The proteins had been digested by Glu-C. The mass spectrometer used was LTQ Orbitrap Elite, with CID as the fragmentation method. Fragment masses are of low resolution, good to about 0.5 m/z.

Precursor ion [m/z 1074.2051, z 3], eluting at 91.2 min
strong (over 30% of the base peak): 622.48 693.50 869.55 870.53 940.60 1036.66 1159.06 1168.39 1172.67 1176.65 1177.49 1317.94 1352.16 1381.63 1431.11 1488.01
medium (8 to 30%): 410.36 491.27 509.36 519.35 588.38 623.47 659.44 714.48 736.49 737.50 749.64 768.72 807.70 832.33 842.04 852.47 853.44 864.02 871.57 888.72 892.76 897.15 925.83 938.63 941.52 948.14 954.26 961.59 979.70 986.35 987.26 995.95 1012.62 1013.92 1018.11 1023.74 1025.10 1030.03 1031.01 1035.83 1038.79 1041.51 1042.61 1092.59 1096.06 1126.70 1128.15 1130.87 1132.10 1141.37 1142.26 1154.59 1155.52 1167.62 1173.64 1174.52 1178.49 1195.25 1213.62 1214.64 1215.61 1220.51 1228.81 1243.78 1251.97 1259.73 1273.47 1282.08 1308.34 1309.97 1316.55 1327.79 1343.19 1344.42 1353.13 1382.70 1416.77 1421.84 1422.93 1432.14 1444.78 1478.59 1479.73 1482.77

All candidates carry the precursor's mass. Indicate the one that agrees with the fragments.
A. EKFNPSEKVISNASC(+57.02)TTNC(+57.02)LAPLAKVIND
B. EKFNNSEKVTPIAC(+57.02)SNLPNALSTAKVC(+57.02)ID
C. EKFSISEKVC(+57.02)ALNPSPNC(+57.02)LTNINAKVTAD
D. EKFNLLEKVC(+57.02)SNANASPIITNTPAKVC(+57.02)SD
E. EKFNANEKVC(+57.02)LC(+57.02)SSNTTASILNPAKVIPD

Option A: EKFNPSEKVISNASC(+57.02)TTNC(+57.02)LAPLAKVIND. Number of matched b and y ions: 23 for A, 5 for B, 5 for C, 6 for D and 10 for E.

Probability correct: 99%
Interpreted peaks: 519.35 b(4); 588.38 y(5); 659.44 y(6); 832.33 b(7); 869.55 y(8); 870.53 y(8) 13C; 897.15 b(16)++; 940.60 y(9); 941.52 y(9) 13C; 1025.10 y(19)++; 1141.37 b(20)++; 1172.67 b(10); 1173.64 b(10) 13C; 1176.65 b(21)++; 1195.25 y(22)++; 1213.62 y(11); 1214.64 y(11) 13C; 1259.73 b(11) or y(23)++; 1327.79 y(12); 1352.16 y(25)++; 1381.63 b(25)++; 1431.11 b(26)++; 1444.78 b(13)